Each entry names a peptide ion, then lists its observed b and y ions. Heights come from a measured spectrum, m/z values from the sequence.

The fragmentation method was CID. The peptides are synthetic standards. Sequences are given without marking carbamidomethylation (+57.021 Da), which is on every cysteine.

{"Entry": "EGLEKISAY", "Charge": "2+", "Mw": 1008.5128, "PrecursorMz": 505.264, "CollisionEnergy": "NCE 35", "Mz": [182.08,187.07,253.12,300.16,340.15,412.23,414.73,429.20,453.23,557.29,581.33,670.38,710.37,757.41,823.46,828.45], "ab": [100.0,2.9,44.1,4.4,41.2,14.7,7.4,5.9,23.5,2.9,76.5,5.9,29.4,7.4,2.9,23.5], "label": ["y1","b2","y2","b3","y3","y7^2+","b8^2+","b4","y4","b5","y5","b6","y6","b7","y7","b8"]}

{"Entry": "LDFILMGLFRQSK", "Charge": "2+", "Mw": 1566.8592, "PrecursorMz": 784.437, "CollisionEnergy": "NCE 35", "Mz": [376.19,418.24,483.76,489.27,518.30,540.31,596.85,602.35,603.84,665.37,667.87,670.38,711.38,727.89,733.40,778.46,790.42,835.48,903.50,966.52,1050.57,1079.60,1192.69,1206.67,1334.73,1421.76], "ab": [41.9,3.2,6.5,29.0,19.4,22.6,25.8,29.0,9.7,45.2,6.5,74.2,38.7,51.6,29.0,12.9,6.5,100.0,9.7,80.7,9.7,64.5,6.5,16.1,9.7,9.7], "label": ["b3","y7^2+","y8^2+","b4","y4","y9^2+","y10^2+","b5","b10^2+","y5","b11^2+","y11^2+","b12^2+","y12^2+","b6","y6","b7","y7","b8","y8","b9","y9","y10","b10","b11","b12"]}

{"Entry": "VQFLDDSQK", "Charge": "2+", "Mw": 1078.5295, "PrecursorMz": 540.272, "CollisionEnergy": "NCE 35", "Mz": [228.13,362.20,375.20,477.23,488.29,490.74,592.26,603.31,705.34,718.34,852.41,933.43], "ab": [25.0,3.0,7.0,3.0,4.0,5.0,9.0,2.0,16.0,3.0,100.0,2.0], "label": ["b2","y3","b3","y4","b4","y8^2+","y5","b5","y6","b6","y7","b8"]}

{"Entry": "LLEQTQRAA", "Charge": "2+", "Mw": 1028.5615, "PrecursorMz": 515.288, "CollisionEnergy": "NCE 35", "Mz": [161.09,227.18,317.19,337.68,356.22,402.20,435.25,445.25,458.75,470.76,484.28,546.30,585.32,674.36,713.38,803.40,869.48,916.48], "ab": [4.0,41.0,30.0,2.0,16.0,25.0,43.0,32.0,11.0,100.0,16.0,44.0,12.0,47.0,9.0,92.0,14.0,4.0], "label": ["y2","b2","y3","y6^2+","b3","y7^2+","b7^2+","y4","y8^2+","b8^2+","b4","y5","b5","y6","b6","y7","b7","y8"]}

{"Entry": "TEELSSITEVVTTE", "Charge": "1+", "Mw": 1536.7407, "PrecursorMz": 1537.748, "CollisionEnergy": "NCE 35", "Mz": [560.26,677.34,760.37,778.38,861.42,891.47,978.50,990.46,1065.53,1089.53,1178.62,1188.60,1289.65,1307.66,1390.69], "ab": [1.4,1.4,14.3,14.3,10.0,2.9,4.3,21.4,5.7,78.6,2.9,100.0,38.6,1.4,61.4], "label": ["b5","y6","b7","y7","b8","y8","y9","b9","y10","b10","y11","b11","b12","y12","b13"]}

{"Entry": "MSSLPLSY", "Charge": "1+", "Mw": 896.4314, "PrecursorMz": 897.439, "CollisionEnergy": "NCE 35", "Mz": [269.11,479.25,516.25,592.33,629.33,679.37,716.36], "ab": [2.0,100.0,2.0,6.0,7.0,5.0,16.0], "label": ["y2","y4","b5","y5","b6","y6","b7"]}

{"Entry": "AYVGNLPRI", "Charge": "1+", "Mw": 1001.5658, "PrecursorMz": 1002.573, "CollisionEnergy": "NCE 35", "Mz": [385.26,498.34,618.32,669.40,768.47,871.48], "ab": [55.6,22.2,55.6,11.1,22.2,100.0], "label": ["y3","y4","b6","y6","y7","b8"]}

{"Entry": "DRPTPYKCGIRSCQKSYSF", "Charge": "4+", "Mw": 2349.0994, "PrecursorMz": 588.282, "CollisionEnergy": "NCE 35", "Mz": [235.62,253.12,272.14,284.15,359.17,416.18,425.88,429.73,448.90,470.24,477.91,498.23,503.21,509.74,531.25,538.25,540.93,567.29,573.94,595.28,616.64,627.63,631.31,638.31,645.65,666.82,672.85,693.66,716.36,729.01,730.35,746.84,759.37,810.88,858.45,860.41,892.42,924.45,940.94,967.97,991.47], "ab": [1.1,6.5,3.2,3.2,1.1,2.1,2.1,1.1,2.1,15.1,2.1,17.2,3.2,10.8,10.8,7.5,16.1,4.3,3.2,3.2,10.8,8.6,2.1,4.3,16.1,29.0,2.1,12.9,1.1,26.9,44.1,100.0,1.1,25.8,10.8,7.5,4.3,2.1,3.2,1.1,2.1], "label": ["b4^2+","y2","b2","b5^2+","b9^3+","y3","y10^3+","b7^2+","b11^3+","b4","b12^3+","y12^3+","y4","b8^2+","b13^3+","b9^2+","y13^3+","b5","b14^3+","y14^3+","b15^3+","y15^3+","y5","y10^2+","b16^3+","y11^2+","b11^2+","y17^3+","b12^2+","b18^3+","b6","y12^2+","y6","y13^2+","b7","b14^2+","y14^2+","b15^2+","y15^2+","b16^2+","y16^2+"]}

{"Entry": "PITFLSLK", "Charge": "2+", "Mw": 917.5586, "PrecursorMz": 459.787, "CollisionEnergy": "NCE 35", "Mz": [147.11,211.14,260.20,312.19,347.23,607.38,708.43,821.51], "ab": [1.0,16.0,1.0,4.0,3.0,9.0,100.0,9.0], "label": ["y1","b2","y2","b3","y3","y5","y6","y7"]}

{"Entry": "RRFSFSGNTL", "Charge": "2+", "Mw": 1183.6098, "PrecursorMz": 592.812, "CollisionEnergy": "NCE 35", "Mz": [233.15,313.21,347.19,347.69,391.21,404.21,419.72,460.28,476.74,491.25,514.76,527.26,547.31,638.31,694.38,781.41,838.43,872.41,952.47,1028.52,1053.52], "ab": [16.1,19.4,8.1,4.8,17.7,9.7,14.5,16.1,91.9,22.6,22.6,100.0,19.4,4.8,3.2,9.7,4.8,6.5,4.8,11.3,3.2], "label": ["y2","b2","y3","b5^2+","b6^2+","y4","b7^2+","b3","b8^2+","y5","y9^2+","b9^2+","b4","y6","b5","b6","b7","y8","b8","y9","b9"]}

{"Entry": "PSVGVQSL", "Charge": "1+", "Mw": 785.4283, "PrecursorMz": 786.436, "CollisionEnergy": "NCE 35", "Mz": [284.16,341.18,347.19,440.25,446.26,503.28,568.31,602.35,655.34,689.38], "ab": [4.0,14.0,12.0,51.0,3.0,9.0,73.0,41.0,100.0,8.0], "label": ["b3","b4","y3","b5","y4","y5","b6","y6","b7","y7"]}